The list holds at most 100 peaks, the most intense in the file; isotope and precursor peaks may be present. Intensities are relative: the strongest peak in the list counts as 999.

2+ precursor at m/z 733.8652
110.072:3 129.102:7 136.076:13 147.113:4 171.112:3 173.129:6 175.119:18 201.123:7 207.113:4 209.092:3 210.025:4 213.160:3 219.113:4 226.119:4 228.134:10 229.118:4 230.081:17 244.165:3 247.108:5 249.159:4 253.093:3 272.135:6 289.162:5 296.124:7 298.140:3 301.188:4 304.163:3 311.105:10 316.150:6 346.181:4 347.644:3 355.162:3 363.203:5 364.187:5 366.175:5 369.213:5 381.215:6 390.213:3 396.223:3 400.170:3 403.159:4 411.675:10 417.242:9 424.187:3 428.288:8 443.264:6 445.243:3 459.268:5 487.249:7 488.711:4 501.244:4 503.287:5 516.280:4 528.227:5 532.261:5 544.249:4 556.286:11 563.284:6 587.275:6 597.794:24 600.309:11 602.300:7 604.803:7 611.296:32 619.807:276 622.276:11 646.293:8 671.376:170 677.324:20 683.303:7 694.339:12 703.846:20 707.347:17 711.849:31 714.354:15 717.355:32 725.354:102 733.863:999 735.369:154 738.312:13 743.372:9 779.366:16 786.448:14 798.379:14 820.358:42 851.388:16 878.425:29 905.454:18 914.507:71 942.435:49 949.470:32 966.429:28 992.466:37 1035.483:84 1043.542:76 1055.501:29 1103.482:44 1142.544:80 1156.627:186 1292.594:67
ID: YM[Oxidation]LEQQQILER
Confidence in the match: firm, 99%
Chemical formula: C63H103N17O21S
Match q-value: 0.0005
Protein match: Uncharacterized protein (PPAR00522_LOCUS8131, A0A7S0YED7)
Protein positions: 182-192
Neutral mass: 1465.716 Da
Peak identities: y_1 at 175.119, y_2 at 304.163, y_3 at 417.242, y_6 at 786.448, y_7 at 914.507, y_8 at 1043.542, y_9 at 1156.627, b_2 at 311.105, b_3 at 424.187, b_10 at 1292.594, b_2-CH4SO at 247.108, prec-NH3^2+ at 725.354, prec^2+ at 733.863, immonium Y at 136.076

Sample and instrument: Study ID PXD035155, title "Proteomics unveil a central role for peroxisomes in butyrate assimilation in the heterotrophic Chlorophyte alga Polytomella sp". Organism of origin: Polytomella sp. SAG 198.80. Experimental condition: strain: SAG 198.80; material: cells; medium: HAP medium with acetate (1 gC/L); time: exponential growth phase. The protease here was trypsin. The mass spectrometer was Q Exactive HF.